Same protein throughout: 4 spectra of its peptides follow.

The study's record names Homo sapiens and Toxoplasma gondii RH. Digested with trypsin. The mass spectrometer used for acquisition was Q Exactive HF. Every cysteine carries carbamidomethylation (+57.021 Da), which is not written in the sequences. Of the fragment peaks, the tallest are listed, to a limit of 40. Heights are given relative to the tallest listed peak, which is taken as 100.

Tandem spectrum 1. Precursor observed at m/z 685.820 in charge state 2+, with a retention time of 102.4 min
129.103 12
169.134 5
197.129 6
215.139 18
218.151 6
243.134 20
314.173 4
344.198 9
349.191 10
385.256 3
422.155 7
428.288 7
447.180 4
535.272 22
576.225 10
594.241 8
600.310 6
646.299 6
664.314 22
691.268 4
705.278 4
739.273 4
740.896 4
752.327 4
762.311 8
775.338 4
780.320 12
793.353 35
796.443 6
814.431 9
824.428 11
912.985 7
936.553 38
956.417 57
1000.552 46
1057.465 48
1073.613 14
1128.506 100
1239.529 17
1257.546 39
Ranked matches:
  IEATYEEWMAK, probability 0.99
Fragment matches:
129.103 12 y1-H2O+
169.134 5 unknown
197.129 6 unknown
215.139 18 a2+
218.151 6 y2+
243.134 20 b2+
314.173 4 b3+
344.198 9 unknown
349.191 10 y3+
385.256 3 unknown
422.155 7 YEE internal
428.288 7 unknown
447.180 4 unknown
535.272 22 y4+
576.225 10 unknown
594.241 8 unknown
600.310 6 unknown
646.299 6 y5-H2O+
664.314 22 y5+
691.268 4 unknown
705.278 4 unknown
739.273 4 unknown
740.896 4 unknown
752.327 4 unknown
762.311 8 unknown
775.338 4 y6-H2O+
780.320 12 unknown
793.353 35 y6+
796.443 6 unknown
814.431 9 unknown
824.428 11 unknown
912.985 7 unknown
936.553 38 unknown
956.417 57 y7+
1000.552 46 unknown
1057.465 48 y8+
1073.613 14 unknown
1128.506 100 y9+
1239.529 17 y10-H2O+
1257.546 39 y10+

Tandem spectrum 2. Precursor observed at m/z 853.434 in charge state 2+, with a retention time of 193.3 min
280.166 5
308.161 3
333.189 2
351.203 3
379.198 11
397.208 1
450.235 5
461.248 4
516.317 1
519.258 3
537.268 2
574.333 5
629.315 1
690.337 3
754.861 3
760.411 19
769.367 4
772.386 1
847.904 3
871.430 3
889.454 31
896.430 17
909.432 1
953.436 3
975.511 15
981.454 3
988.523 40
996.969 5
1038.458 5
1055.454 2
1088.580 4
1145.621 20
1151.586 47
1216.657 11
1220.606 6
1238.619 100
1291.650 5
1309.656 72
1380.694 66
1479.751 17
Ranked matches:
  EPVAASYVEWLQASR, probability 0.99
Fragment matches:
280.166 5 unknown
308.161 3 b3-H2O+
333.189 2 y3+
351.203 3 unknown
379.198 11 b4-H2O+
397.208 1 b4+
450.235 5 b5-H2O+
461.248 4 y4+
516.317 1 unknown
519.258 3 unknown
537.268 2 b6-H2O+
574.333 5 y5+
629.315 1 unknown
690.337 3 unknown
754.861 3 unknown
760.411 19 y6+
769.367 4 unknown
772.386 1 unknown
847.904 3 unknown
871.430 3 unknown
889.454 31 y7+
896.430 17 unknown
909.432 1 unknown
953.436 3 unknown
975.511 15 unknown
981.454 3 unknown
988.523 40 y8+
996.969 5 unknown
1038.458 5 unknown
1055.454 2 unknown
1088.580 4 unknown
1145.621 20 unknown
1151.586 47 y9+
1216.657 11 unknown
1220.606 6 y10-H2O+
1238.619 100 y10+
1291.650 5 y11-H2O+
1309.656 72 y11+
1380.694 66 y12+
1479.751 17 y13+

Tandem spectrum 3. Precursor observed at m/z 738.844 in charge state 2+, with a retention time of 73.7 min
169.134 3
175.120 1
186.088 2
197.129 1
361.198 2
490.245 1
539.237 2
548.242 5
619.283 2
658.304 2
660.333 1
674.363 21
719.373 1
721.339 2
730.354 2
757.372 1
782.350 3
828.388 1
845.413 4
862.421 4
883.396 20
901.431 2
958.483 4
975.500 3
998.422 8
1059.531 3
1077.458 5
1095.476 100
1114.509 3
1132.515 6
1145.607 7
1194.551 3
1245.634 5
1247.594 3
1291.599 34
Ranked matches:
  GQPVPDTYEEWR, probability 0.99
Fragment matches:
169.134 3 PV-CO internal
175.120 1 y1+
186.088 2 b2+
197.129 1 PV internal
361.198 2 y2+
490.245 1 y3+
539.237 2 y8-H2O++
548.242 5 y8++
619.283 2 y4+
658.304 2 unknown
660.333 1 unknown
674.363 21 unknown
719.373 1 unknown
721.339 2 unknown
730.354 2 unknown
757.372 1 unknown
782.350 3 y5+
828.388 1 unknown
845.413 4 unknown
862.421 4 unknown
883.396 20 y6+
901.431 2 unknown
958.483 4 unknown
975.500 3 unknown
998.422 8 y7+
1059.531 3 unknown
1077.458 5 y8-H2O+
1095.476 100 y8+
1114.509 3 unknown
1132.515 6 unknown
1145.607 7 unknown
1194.551 3 y9+
1245.634 5 unknown
1247.594 3 unknown
1291.599 34 y10+
Likely interfering peptide: VADDKEVSGSSGILV (2+), giving 658.304: b6+ | 757.372: b7+ | 901.431: b9+ | 1132.515: b12+

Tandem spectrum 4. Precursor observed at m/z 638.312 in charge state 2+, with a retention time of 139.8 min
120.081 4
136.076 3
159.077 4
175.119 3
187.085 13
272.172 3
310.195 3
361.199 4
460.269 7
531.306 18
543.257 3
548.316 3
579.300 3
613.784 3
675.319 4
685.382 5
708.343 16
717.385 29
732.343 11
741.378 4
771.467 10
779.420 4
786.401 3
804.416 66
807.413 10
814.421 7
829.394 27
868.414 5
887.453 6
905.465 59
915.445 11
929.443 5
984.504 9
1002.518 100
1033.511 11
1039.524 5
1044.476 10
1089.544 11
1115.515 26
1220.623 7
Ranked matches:
  DASPTSWAVWR, probability 0.99
Fragment matches:
120.081 4 unknown
136.076 3 unknown
159.077 4 a2+
175.119 3 y1+
187.085 13 unknown
272.172 3 unknown
310.195 3 unknown
361.199 4 y2+
460.269 7 y3+
531.306 18 y4+
543.257 3 PTSWA internal
548.316 3 unknown
579.300 3 unknown
613.784 3 unknown
675.319 4 unknown
685.382 5 unknown
708.343 16 unknown
717.385 29 y5+
732.343 11 unknown
741.378 4 unknown
771.467 10 unknown
779.420 4 unknown
786.401 3 y6-H2O+
804.416 66 y6+
807.413 10 unknown
814.421 7 unknown
829.394 27 unknown
868.414 5 unknown
887.453 6 y7-H2O+
905.465 59 y7+
915.445 11 unknown
929.443 5 unknown
984.504 9 y8-H2O+
1002.518 100 y8+
1033.511 11 unknown
1039.524 5 unknown
1044.476 10 unknown
1089.544 11 y9+
1115.515 26 unknown
1220.623 7 unknown
Likely interfering peptide: DVFFYQADDEHYIPR (3+), giving 272.172: y2+ | 548.316: y4+ | 685.382: y5+ | 814.421: y6+ | 929.443: y7+ | 1044.476: y8+ | 1115.515: y9+

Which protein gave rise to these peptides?
p97 protein (BN1205_055600, B9QIN9, Toxoplasma gondii).

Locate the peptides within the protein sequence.
GQPVPDTYEEWR (123-134), IEATYEEWMAK (240-250), DASPTSWAVWR (252-262), EPVAASYVEWLQASR (853-867).

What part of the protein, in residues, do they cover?
49/877 residues (6%).